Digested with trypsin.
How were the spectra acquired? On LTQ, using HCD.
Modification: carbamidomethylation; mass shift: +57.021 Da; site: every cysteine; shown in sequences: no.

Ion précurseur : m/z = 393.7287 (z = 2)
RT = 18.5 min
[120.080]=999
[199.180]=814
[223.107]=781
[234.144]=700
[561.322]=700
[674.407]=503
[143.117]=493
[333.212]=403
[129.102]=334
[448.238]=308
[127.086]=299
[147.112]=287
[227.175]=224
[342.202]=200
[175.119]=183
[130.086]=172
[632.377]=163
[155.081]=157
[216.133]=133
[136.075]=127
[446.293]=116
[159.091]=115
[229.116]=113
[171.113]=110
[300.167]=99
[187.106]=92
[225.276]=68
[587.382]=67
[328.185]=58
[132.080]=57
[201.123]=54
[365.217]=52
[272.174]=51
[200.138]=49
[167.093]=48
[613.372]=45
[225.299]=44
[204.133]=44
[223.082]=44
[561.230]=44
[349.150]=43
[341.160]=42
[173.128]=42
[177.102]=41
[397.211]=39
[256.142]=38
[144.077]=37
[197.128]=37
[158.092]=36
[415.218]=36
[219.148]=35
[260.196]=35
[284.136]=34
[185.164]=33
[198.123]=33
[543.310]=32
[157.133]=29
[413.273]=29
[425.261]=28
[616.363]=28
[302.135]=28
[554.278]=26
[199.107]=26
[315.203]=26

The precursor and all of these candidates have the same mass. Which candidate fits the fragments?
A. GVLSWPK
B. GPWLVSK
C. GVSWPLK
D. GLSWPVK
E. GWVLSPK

It is B, GPWLVSK.

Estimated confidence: secure, 99%
Ion assignments: 127.086 a2, 129.102 y1-H2O, 130.086 y1-NH3, 147.112 y1, 155.081 b2, 159.091 imm. W, 216.133 y2-H2O, 234.144 y2, 315.203 y3-H2O, 333.212 y3, 341.160 b3, 365.217 y6++, 446.293 y4, 632.377 y5